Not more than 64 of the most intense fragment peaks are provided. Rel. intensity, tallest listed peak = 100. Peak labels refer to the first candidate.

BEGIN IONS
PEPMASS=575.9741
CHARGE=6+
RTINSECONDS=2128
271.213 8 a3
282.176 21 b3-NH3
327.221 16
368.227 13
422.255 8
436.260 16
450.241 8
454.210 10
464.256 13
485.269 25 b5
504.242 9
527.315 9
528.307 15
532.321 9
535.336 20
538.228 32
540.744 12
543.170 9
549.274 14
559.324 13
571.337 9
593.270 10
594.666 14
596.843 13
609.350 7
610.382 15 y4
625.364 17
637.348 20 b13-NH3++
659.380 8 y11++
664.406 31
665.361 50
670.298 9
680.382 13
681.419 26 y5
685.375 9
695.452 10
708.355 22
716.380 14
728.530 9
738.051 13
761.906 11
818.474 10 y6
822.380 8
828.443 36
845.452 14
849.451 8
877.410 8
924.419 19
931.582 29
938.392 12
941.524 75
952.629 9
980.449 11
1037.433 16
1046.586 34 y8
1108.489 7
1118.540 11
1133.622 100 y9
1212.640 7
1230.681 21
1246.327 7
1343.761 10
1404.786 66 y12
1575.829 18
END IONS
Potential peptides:
* KVADALTNAVAHVDDMPNALSALSDLHAH(cam)KLR: 0.25
* KVADALTNAVAHVDDMPNALSALSDLHAHK(cam)LR: 0.15
The doubt is over which residue is modified.

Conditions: Species of origin: Homo sapiens. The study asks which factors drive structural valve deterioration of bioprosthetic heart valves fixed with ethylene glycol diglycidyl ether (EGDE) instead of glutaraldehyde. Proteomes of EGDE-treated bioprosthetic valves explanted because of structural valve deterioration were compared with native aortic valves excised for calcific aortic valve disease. For digestion, trypsin was used. Instrument for these spectra: maXis.